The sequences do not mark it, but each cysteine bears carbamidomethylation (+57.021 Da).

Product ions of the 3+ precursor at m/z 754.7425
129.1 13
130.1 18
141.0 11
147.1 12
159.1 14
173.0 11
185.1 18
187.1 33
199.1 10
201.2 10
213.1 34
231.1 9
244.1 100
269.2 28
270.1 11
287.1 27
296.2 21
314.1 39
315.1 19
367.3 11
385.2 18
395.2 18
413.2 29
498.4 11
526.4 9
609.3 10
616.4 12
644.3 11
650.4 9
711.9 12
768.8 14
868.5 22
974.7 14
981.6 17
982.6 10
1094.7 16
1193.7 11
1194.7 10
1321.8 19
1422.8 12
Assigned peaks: 147.1 (y1 +K), 616.4 (y5), 868.5 (y7 +DH), 981.6 (y8 +L), 1094.7 (y9 +I), 1193.7 (y10 +V), 1321.8 (y12 +GA), 1422.8 (y13 +T), 711.9 (y13++), 768.8 (y14++ +I), 974.7 (y18++), 650.4 (y18+++), 187.1 (b2 +AD), 244.1 (b3 +G), 129.1 (y1-H2O), 130.1 (y1-NH3), 413.2 (y4-NH3), 526.4 (b12-H2O++), 287.1 (a4), 159.1 (imm. W), 982.6 (y8 isotope), 1194.7 (y10 isotope)
Suggested sequence: ADGAPDTVITGAVILDHWGIIK
P(correct): 0.99
Close rivals: none in contention
Modifications: none
Chemical formula: C103H164N26O31
Theoretical neutral mass: 2261.2056 Da
Precursor mass error: +0.0 ppm
Bond coverage: 12 of 21
From protein: Urease subunit alpha (ureC, A0QYE0)
Residues: 67-88
Neutral mass: 2261.206 Da

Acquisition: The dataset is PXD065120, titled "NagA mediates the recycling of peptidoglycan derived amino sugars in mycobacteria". organism=Mycolicibacterium smegmatis. Proteolysis was carried out with trypsin. The measurements were made on Orbitrap Fusion. Expect fragment mass errors of up to 0.5 m/z.